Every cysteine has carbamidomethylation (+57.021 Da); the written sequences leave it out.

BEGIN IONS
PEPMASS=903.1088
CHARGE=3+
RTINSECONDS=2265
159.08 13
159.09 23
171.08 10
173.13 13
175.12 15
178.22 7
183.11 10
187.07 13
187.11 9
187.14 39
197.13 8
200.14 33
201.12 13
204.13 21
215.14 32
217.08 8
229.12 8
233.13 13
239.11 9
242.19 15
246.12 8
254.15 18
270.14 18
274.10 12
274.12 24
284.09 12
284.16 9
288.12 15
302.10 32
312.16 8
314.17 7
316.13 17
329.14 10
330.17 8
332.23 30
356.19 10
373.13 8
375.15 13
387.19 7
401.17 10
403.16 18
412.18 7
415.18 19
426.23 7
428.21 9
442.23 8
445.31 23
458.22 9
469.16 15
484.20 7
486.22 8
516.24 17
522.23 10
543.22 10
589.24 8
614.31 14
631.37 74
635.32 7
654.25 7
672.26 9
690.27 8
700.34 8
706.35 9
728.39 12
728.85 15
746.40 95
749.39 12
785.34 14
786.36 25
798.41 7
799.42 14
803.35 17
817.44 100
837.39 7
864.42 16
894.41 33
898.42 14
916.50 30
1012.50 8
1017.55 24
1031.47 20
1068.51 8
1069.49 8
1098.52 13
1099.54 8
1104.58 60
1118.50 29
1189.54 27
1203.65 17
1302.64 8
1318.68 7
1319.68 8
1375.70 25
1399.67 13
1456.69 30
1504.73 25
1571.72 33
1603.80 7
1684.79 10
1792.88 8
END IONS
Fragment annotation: 204.13 is y2 +GK | 332.23 is y3 +K | 445.31 is y4 +L | 631.37 is y6 +GE | 746.40 is y7 +N[Deamidated] | 817.44 is y8 +A | 916.50 is y9 +V | 1017.55 is y10 +T | 1104.58 is y11 +S | 1203.65 is y12 +V | 1318.68 is y13 +D | 1375.70 is y14 +G | 1504.73 is y15 +E | 1603.80 is y16 +V | 215.14 is b2 +IT | 803.35 is b7 | 187.11 is y2-NH3 | 728.39 is y7-H2O | 799.42 is y8-H2O | 197.13 is b2-H2O | 254.15 is b3-H2O | 785.34 is b7-H2O | 898.42 is b8-H2O | 187.14 is a2 | 159.08 is internal TG | 173.13 is internal LS-CO | 183.11 is internal LS-H2O | 187.07 is internal GE | 201.12 is internal LS | 217.08 is internal ES | 229.12 is internal VE | 242.19 is internal LK | 246.12 is internal SW-CO | 274.10 is internal GES | 274.12 is internal SW | 284.09 is internal EGD-H2O | 288.12 is internal TGE | 302.10 is internal EGD | 312.16 is internal ELS-H2O | 316.13 is internal WE | 330.17 is internal ELS | 373.13 is internal AN[Deamidated]GE | 375.15 is internal TGES | 387.19 is internal TVEG | 401.17 is internal VEGD | 403.16 is internal ESW | 415.18 is internal N[Deamidated]GEL | 516.24 is internal SWEL | 159.09 is immonium W | 1319.68 is y13 isotope
Proposed sequence: ITGESWELSTVEGDVSTVAN[Deamidated]GELKGK (secure)
PTMs: deamidation on N20 | Precursor error: -7.0 ppm | Species: Flavobacterium johnsoniae | Observed mass: 2706.305 Da | Stretches of unproven order: I1-T2, G3-E7, L8-T10, G21-E22, G25-K26

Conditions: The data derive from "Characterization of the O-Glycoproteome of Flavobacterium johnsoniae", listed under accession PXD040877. The origin of the sample is Flavobacterium johnsoniae UW101. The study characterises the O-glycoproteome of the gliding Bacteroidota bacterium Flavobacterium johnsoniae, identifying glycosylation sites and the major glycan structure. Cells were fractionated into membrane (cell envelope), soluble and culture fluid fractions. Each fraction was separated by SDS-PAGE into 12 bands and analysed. The sample: strain: UW101; material: soluble fraction; extract: SDS-PAGE gel bands, trypsin digest. The proteins underwent trypsin digestion. Acquisition was done on Orbitrap Fusion Lumos.